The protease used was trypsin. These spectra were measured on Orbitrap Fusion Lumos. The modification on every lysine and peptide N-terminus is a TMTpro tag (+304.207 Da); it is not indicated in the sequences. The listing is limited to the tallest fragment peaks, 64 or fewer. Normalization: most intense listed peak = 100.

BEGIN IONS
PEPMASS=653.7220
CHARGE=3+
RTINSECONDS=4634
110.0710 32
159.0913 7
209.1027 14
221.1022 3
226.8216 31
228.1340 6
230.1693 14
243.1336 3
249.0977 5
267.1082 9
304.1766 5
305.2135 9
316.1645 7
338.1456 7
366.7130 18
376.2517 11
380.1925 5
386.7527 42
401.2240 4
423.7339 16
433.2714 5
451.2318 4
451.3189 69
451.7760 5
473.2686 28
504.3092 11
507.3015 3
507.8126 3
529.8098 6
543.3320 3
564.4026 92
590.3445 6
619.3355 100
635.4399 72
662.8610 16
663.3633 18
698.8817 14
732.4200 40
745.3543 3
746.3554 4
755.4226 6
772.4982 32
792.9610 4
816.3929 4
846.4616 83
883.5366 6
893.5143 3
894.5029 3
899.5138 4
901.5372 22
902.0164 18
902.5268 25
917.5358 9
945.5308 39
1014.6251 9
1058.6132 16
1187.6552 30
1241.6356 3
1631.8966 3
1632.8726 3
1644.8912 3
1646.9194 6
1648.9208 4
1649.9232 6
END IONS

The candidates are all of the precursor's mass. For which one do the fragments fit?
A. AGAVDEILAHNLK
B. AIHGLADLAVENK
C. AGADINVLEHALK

Select C (AGADINVLEHALK). b and y ions matched in the spectrum: 5 for A, 2 for B and 18 for C.

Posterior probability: 99%
Marked peaks: 451.3189 is y1, 564.4026 is y2, 635.4399 is y3, 772.4982 is y4, 386.7527 is y4++, 901.5372 is y5, 1014.6251 is y6, 507.8126 is y6++, 376.2517 is b1, 433.2714 is b2, 504.3092 is b3, 619.3355 is b4, 732.4200 is b5, 846.4616 is b6, 945.5308 is b7, 1058.6132 is b8, 1187.6552 is b9, 662.8610 is b10++, 883.5366 is y5-H2O, 917.5358 is a7, 209.1027 is int HA, 228.1340 is int IN, 243.1336 is int LE, 249.0977 is int EH-H2O, 267.1082 is int EH, 338.1456 is int EHA, 380.1925 is int LEH, 451.2318 is int LEHA, 110.0710 is imm. H, 305.2135 is cleaved tag, 663.3633 is b10++ isotope